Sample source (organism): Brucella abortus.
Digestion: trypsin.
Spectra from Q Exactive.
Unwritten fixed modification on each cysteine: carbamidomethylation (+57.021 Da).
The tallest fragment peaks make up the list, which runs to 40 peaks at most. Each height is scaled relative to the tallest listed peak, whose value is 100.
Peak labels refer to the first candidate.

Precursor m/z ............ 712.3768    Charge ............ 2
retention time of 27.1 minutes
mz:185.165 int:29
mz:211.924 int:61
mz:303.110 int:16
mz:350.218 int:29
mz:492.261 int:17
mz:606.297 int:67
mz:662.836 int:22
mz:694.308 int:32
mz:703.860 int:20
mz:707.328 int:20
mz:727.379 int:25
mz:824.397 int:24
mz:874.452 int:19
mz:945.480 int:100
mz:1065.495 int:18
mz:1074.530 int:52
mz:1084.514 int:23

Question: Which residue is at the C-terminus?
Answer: Arginine [R].

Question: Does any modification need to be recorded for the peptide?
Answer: None to report.

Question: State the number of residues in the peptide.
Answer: Residues: 13.

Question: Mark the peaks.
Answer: 185.165 (a2) | 350.218 (b3) | 606.297 (y11++) | 662.836 (y12++) | 703.860 (parent-NH3++) | 727.379 (y7) | 874.452 (y8) | 945.480 (y9) | 1074.530 (y10)

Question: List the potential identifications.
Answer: VLHEAFHVASTGR
Probability: 99%
Other candidates: none found

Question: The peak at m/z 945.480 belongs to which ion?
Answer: The peak at m/z 945.480 is the ion y9, which here means the last 9 residues (AFHVASTGR), charge 1+.

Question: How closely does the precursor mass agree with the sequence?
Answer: Error in ppm: +1.6 (calculated m/z 712.3757).